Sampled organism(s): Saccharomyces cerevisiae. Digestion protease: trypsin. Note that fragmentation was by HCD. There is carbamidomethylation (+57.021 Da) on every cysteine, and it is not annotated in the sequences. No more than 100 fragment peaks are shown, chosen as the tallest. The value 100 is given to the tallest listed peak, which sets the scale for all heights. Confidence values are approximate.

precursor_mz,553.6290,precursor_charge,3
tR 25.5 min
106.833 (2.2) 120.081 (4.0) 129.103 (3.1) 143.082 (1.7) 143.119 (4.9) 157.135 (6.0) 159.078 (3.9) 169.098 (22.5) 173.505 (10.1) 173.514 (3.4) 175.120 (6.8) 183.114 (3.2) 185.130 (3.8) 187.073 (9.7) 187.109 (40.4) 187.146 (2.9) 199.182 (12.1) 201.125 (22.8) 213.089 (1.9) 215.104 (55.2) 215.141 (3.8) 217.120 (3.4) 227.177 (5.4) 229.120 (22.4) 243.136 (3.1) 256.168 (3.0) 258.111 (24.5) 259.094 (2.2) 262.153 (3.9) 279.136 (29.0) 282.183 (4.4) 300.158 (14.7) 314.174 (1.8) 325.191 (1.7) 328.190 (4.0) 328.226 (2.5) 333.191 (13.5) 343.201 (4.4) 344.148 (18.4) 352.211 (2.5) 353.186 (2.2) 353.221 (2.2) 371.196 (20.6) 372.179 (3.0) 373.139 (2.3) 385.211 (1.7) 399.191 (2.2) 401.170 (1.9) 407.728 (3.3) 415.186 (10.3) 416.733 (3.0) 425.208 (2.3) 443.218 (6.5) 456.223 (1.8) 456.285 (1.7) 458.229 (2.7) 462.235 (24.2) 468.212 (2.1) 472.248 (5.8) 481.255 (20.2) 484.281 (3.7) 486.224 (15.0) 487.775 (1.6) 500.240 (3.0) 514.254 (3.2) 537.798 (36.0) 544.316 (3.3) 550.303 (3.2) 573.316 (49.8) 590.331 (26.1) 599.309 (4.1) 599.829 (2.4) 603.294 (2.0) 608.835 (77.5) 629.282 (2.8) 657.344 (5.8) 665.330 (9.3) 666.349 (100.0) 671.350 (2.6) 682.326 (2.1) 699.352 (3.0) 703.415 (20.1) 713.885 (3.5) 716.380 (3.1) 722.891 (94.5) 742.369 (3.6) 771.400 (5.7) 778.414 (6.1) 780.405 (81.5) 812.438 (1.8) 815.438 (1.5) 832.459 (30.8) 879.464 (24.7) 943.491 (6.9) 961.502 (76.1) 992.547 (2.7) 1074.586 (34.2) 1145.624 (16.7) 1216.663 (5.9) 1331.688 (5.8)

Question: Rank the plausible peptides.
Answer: VDLDAAIEELKEASR (prob. 0.99)

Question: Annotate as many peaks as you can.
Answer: [(175.120, "y1"), (262.153, "y2"), (333.191, "y3"), (462.235, "y4"), (590.331, "y5"), (703.415, "y6"), (352.211, "y6++"), (832.459, "y7"), (416.733, "y7++"), (961.502, "y8"), (481.255, "y8++"), (1074.586, "y9"), (537.798, "y9++"), (1145.624, "y10"), (573.316, "y10++"), (1216.663, "y11"), (608.835, "y11++"), (1331.688, "y12"), (666.349, "y12++"), (722.891, "y13++"), (780.405, "y14++"), (215.104, "b2"), (328.190, "b3"), (443.218, "b4"), (514.254, "b5"), (815.438, "y7-NH3"), (407.728, "y7-H2O++"), (943.491, "y8-H2O"), (472.248, "y8-H2O++"), (599.829, "y11-H2O++"), (657.344, "y12-H2O++"), (713.885, "y13-H2O++"), (771.400, "y14-H2O++"), (425.208, "b4-H2O"), (187.109, "a2"), (143.082, "int. AA"), (157.135, "int. AI-CO"), (159.078, "int. AS"), (185.130, "int. AI"), (187.073, "int. DA"), (201.125, "int. DL-CO"), (215.141, "int. IE-CO"), (229.120, "int. DL"), (243.136, "int. IE"), (256.168, "int. AAI"), (258.111, "int. DAA"), (259.094, "int. EE"), (300.158, "int. LDA"), (314.174, "int. AIE"), (344.148, "int. DLD"), (371.196, "int. LDAA"), (372.179, "int. IEE"), (385.211, "int. AAIE"), (415.186, "int. DLDA")]

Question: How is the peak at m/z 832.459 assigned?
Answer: m/z 832.459, ion y7, the last 7 residues (ELKEASR), charge 1+.

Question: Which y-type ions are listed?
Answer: y1, y2, y3, y4, y5, y6, y7, y8, y9, y10, y11, y12, y13 and y14.

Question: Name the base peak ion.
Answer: m/z: 666.349 | Ion: y12++ | Description: the last 12 residues (DAAIEELKEASR), charge 2+

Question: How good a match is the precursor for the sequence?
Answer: The theoretical value, m/z 553.6247, yields a relative error of +7.8 ppm.